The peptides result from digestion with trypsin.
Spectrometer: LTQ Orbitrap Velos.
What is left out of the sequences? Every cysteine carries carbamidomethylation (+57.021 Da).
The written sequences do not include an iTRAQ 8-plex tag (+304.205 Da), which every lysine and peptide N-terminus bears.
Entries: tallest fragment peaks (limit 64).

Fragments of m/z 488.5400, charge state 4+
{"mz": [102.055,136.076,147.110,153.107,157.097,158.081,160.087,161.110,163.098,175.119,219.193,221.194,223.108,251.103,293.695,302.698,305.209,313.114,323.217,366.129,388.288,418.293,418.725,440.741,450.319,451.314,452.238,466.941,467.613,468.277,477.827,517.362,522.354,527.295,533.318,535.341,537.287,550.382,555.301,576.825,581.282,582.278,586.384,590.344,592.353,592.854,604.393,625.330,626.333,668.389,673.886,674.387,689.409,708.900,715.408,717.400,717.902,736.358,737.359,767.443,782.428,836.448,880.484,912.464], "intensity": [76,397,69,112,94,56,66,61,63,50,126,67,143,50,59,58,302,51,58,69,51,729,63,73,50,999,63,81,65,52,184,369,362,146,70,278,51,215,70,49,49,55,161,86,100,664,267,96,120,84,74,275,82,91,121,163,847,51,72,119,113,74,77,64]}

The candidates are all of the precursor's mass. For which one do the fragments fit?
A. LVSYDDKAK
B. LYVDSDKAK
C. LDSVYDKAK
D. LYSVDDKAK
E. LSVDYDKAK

Best fit: A
The b and y ion matches total 12 for A, 7 for B, 8 for C, 9 for D and 9 for E.

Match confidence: 0.90
What each peak is: Imm-Y at 136.08; internal SY-CO at 223.11; internal SY at 251.10; intact tag at 305.21; internal SYD at 366.13; b_1 at 418.29; y_1 at 451.31; y_3^2 at 477.83; b_2 at 517.36; y_2 at 522.35; y_4^2 at 535.34; b_3-H2O at 586.38; y_5^2 at 592.85; b_3 at 604.39; y_6^2 at 674.39; y_7-H2O^2 at 708.90; b_7^2 at 715.41; y_7^2 at 717.90; y_8^2 at 767.44